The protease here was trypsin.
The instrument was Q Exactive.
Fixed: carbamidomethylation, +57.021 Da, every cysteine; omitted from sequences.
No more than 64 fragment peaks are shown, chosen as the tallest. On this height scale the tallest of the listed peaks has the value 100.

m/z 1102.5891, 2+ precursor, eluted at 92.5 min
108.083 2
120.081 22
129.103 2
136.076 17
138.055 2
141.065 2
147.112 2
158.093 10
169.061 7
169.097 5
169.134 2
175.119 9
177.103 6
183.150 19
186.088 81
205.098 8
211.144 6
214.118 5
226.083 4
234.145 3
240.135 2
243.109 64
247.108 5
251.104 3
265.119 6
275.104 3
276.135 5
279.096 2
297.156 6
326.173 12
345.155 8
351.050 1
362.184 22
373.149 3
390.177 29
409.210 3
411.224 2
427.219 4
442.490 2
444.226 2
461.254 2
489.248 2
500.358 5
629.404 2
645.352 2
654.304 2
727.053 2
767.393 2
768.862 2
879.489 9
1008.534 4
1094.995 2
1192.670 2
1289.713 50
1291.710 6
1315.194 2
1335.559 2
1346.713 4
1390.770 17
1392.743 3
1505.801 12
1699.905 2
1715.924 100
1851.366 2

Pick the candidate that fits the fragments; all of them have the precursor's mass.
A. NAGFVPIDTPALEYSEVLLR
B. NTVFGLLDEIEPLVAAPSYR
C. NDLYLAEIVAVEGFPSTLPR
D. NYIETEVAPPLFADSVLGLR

A, that is, NAGFVPIDTPALEYSEVLLR.

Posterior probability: 99%
Fragment matches: imm. F (120.08) | imm. Y (136.08) | a(2) (158.09) | b(2)-NH3 (169.06) | int(PA) (169.10) | y(1) (175.12) | int(GF-CO) (177.10) | int(PI-CO) (183.15) | b(2) (186.09) | int(GF) (205.10) | int(PI) (211.14) | b(3)-NH3 (226.08) | b(3) (243.11) | int(YS) (251.10) | int(AGF) (276.14) | int(PID) (326.17) | a(4) (362.18) | b(4)-NH3 (373.15) | b(4) (390.18) | int(PALE) (411.22) | int(PIDT) (427.22) | a(5) (461.25) | b(5) (489.25) | y(4) (500.36) | y(5) (629.40) | y(11)++ (645.35) | y(7) (879.49) | y(8) (1008.53) | y(10) (1192.67) | y(11) (1289.71) | y(12) (1390.77) | y(13) (1505.80) | y(15) (1715.92)